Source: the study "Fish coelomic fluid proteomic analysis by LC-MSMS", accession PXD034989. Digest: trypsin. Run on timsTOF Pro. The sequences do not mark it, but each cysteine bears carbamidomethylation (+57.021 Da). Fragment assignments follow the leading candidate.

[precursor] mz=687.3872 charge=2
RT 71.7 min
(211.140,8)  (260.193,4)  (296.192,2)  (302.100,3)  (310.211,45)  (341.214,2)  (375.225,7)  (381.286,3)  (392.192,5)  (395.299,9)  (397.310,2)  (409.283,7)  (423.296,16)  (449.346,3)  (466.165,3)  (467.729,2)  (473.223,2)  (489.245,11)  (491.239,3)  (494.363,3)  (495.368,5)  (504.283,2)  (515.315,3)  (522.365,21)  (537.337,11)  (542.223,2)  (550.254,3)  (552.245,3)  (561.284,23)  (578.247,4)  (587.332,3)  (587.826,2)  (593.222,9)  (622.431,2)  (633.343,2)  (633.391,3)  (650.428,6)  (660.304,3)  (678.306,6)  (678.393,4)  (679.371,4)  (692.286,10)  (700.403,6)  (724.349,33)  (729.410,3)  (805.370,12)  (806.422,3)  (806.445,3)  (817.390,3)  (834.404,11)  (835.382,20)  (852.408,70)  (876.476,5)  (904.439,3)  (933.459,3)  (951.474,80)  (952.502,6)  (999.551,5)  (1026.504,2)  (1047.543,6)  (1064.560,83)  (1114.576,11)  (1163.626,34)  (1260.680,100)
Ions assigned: 1260.680 = y11, 1064.560 = y9, 951.474 = y8, 852.408 = y7, 310.211 = b3, 1163.626 = y10, 724.349 = y6, 561.284 = y5, 522.365 = b5, 835.382 = y7-NH3, 423.296 = b4, 834.404 = y7-H2O, 1114.576 = b10, 537.337 = PVIVQ internal, 395.299 = a4, 211.140 = b2, 409.283 = PVIV internal, 375.225 = y3, 1047.543 = y9-NH3, 700.403 = PVIVQY internal, 650.428 = b6, 999.551 = b9, 260.193 = y2, 302.100 = ADD internal, 633.391 = b6-NH3, 933.459 = y8-H2O, 473.223 = y4-NH3, 467.729 = y8-NH3++, 504.283 = IVQY internal, 622.431 = a6
Top hit: LPVIVQYADDIK
Certainty: firm, 99%
PTMs: none | Precursor error: -0.3 ppm | Matched intensity: 82% | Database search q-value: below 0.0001 | Observed mass: 1372.760 Da